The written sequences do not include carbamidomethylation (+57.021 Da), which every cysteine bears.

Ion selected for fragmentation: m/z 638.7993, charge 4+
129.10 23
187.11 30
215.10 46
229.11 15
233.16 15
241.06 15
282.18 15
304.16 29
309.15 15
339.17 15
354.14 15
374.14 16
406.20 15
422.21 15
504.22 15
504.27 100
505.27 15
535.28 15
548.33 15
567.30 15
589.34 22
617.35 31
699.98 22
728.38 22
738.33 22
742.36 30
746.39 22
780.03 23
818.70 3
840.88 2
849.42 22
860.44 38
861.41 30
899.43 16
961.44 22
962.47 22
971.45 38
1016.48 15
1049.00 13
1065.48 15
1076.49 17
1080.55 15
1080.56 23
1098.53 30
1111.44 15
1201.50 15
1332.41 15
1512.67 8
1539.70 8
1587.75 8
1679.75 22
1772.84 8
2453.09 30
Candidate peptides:
#1 VDLQCEKNNTDHHTNEITVER (0.90)
Calculated mass: 2551.1721 Da
Error: -1.6 ppm
Explained intensity: 42%
Bond coverage: 10 of 20
Neutral mass: 2551.168 Da
Order not fixed by the main ion series: L3-Q4, C5-K7, N8-H12, H13-T14, T18-V19, E20-R21
What each peak is:
a2+: 187.11
b2+: 215.10
y2+: 304.16
y7-NH3++: 422.21
y4+: 504.27
y5+: 617.35
y6-H2O+: 728.38
y6+: 746.39
y19+++: 780.03
y7+: 860.44
y17++: 1049.00
y9-H2O+: 1080.55
y9+: 1098.53
y14+: 1679.75
y20+: 2453.09

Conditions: Species of origin: Cyprinus carpio. Sample conditions: material: skin mucus; treatment: Ichthyophthirius multifiliis exposure by cohabitation; time: 9 days post-exposure; group: exposed 9 days. The peptides come from proteins digested with trypsin. The mass spectrometer was TripleTOF 5600.